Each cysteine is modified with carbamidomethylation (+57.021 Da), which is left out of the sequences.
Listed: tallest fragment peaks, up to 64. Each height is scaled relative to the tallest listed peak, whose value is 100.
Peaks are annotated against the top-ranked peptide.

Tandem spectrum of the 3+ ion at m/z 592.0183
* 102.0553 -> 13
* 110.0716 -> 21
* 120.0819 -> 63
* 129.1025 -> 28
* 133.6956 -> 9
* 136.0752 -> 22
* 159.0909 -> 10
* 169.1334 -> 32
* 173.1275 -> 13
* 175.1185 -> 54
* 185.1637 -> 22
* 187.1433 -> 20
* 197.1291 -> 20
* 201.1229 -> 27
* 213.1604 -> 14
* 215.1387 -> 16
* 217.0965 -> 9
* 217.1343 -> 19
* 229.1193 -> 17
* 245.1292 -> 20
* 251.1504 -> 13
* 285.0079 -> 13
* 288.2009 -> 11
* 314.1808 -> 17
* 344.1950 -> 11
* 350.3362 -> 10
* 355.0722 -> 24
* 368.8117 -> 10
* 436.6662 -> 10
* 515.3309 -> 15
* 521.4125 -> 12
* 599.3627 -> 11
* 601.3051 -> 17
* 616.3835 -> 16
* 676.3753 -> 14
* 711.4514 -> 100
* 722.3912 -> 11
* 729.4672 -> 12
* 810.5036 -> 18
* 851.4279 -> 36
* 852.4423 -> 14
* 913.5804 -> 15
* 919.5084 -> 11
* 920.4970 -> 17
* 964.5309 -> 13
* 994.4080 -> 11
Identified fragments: 102.06 = immonium E, 110.07 = immonium H, 120.08 = immonium F, 175.12 = y1, 251.15 = b2, 344.20 = internal PFV, 515.33 = y4, 711.45 = y6, 722.39 = b6, 810.50 = y7, 851.43 = b7, 964.53 = b8
Assignment: IHPFVQEIVPVQLVR
Posterior probability: 0.99
Mods: none
Formula: C84H136N22O20
Monoisotopic mass: 1773.0301 Da
Mass error: +1.7 ppm
Matched intensity: 40%
Backbone bonds with an ion: 7 of 14
Protein match: Neutral ceramidase (Rv0669c, O06769)
Location: 391-405
Precursor neutral mass: 1773.033 Da

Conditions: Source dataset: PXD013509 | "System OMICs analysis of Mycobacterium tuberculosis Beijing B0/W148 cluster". Taxon: Mycobacterium tuberculosis. Proteogenomic and multi-omics characterisation of Mycobacterium tuberculosis strain RUS_B0, a representative of the Beijing B0/W148 cluster, compared with reference strain H37Rv. Label-free proteomics of cultured cells was combined with genome and RNA-seq data to find expression differences, correct gene start sites and identify new genes; the H37Rv proteome came from a separate dataset. Digestion was done with trypsin. The measurements were made on Q Exactive.